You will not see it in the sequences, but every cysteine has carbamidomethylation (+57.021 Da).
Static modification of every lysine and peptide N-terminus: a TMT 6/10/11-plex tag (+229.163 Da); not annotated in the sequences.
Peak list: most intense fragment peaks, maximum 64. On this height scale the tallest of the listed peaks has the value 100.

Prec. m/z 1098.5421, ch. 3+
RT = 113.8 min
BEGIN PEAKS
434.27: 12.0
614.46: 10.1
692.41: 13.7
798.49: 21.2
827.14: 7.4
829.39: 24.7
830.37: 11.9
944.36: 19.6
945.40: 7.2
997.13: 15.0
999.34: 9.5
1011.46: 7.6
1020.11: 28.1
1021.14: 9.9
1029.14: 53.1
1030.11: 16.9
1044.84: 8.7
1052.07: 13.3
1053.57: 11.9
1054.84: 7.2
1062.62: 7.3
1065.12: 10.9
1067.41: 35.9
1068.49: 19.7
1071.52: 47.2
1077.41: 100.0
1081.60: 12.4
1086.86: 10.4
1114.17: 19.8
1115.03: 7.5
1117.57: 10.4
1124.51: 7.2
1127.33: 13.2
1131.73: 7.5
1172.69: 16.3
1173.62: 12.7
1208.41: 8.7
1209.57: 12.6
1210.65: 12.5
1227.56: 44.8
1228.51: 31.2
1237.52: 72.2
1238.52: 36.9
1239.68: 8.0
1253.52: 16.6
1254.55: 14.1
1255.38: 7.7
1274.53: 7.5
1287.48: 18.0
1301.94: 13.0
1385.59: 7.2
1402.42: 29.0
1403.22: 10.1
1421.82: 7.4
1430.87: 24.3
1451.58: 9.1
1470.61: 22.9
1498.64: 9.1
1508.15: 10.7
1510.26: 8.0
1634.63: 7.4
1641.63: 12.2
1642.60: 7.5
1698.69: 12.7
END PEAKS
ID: GFP[+15.9949]GPPGPDGLP[+15.9949]GSM[+15.9949]GPP[+15.9949]GTPSVDHGFLVTR
Probability correct: 0.15
Other possibilities: GFPGPP[+15.9949]GPDGLP[+15.9949]GSM[+15.9949]GPP[+15.9949]GTPSVDHGFLVTR - 0.15
The doubt is over which residue is modified.
Peak assignments for the leading candidate:
692.41 y6
829.39 y7
1227.56 y11
614.46 y11(2+)
1385.59 y13
1498.64 y14
1029.14 y20(2+)
1114.17 y22(2+)
1430.87 y29(2+)
434.27 b2
1067.41 b9
1124.51 b10
1237.52 b11
1641.63 b15
1698.69 b16
1301.94 b25(2+)
1020.11 y20-18(2+)
1421.82 y29-18(2+)
798.49 y15(2+) or b6
944.36 y8 or y18(2+)
1209.57 y11-18 or a11
830.37 y7+i
1068.49 b9+i
1228.51 y11+i
1238.52 b11+i
1642.60 b15+i

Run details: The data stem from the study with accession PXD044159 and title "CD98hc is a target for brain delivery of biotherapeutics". The sample was sourced from Homo sapiens. The peptides result from digestion with trypsin. Measured on Orbitrap Fusion (CID). Fragment masses are of low resolution, good to about 0.5 m/z.